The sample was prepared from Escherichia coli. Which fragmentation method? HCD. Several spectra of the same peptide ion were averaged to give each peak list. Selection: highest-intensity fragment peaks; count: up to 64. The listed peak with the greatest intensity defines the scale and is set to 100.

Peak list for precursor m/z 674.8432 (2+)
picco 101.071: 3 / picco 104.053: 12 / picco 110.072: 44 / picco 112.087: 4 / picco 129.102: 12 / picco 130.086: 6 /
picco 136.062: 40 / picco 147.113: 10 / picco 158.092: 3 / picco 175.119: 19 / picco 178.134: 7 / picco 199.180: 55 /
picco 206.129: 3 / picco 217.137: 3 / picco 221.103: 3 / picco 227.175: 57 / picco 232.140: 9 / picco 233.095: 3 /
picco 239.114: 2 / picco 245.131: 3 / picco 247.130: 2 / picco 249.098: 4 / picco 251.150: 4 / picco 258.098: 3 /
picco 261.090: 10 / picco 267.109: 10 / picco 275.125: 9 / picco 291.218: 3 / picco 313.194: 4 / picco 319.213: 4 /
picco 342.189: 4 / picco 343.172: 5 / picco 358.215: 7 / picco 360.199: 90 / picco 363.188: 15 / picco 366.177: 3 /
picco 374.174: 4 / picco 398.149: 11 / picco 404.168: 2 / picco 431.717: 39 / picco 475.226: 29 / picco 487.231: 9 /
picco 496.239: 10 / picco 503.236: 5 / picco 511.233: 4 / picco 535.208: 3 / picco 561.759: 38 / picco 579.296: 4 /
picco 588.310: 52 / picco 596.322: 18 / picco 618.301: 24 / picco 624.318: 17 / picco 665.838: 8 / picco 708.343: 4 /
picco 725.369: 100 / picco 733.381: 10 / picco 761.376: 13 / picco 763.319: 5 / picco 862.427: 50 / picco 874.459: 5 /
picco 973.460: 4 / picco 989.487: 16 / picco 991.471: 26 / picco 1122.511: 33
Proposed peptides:
#1 LLMEHHLDQGR	0.99
Modified residues: none
Formula: C57H93N19O17S
Calculated monoisotopic mass: 1347.6718 Da
Residues whose order the peaks leave open: none
Fragment assignments: [(175.119, "y1"), (232.140, "y2"), (360.199, "y3"), (475.226, "y4"), (588.310, "y5"), (725.369, "y6"), (363.188, "y6(2+)"), (862.427, "y7"), (431.717, "y7(2+)"), (991.471, "y8"), (496.239, "y8(2+)"), (1122.511, "y9"), (561.759, "y9(2+)"), (618.301, "y10(2+)"), (227.175, "b2"), (358.215, "b3"), (624.318, "b5"), (761.376, "b6"), (874.459, "b7"), (989.487, "b8"), (158.092, "y1-NH3"), (342.189, "y3-H2O"), (343.172, "y3-NH3"), (708.343, "y6-NH3"), (973.460, "y8-H2O"), (487.231, "y8-H2O(2+)"), (199.180, "a2"), (596.322, "a5"), (733.381, "a6"), (665.838, "parent-H2O(2+)"), (217.137, "LM-CO internal"), (233.095, "ME-CO internal"), (239.114, "EH-CO internal"), (245.131, "LM internal"), (247.130, "HH-CO internal"), (249.098, "EH-H2O internal"), (251.150, "HL internal"), (261.090, "ME internal"), (267.109, "EH internal"), (275.125, "HH internal"), (366.177, "HLD internal"), (374.174, "LME internal"), (398.149, "MEH internal"), (404.168, "EHH internal"), (503.236, "HHLD internal"), (511.233, "LMEH internal"), (535.208, "MEHH internal"), (101.071, "imm. Q"), (104.053, "imm. M"), (110.072, "imm. H"), (112.087, "imm. R-NH3")]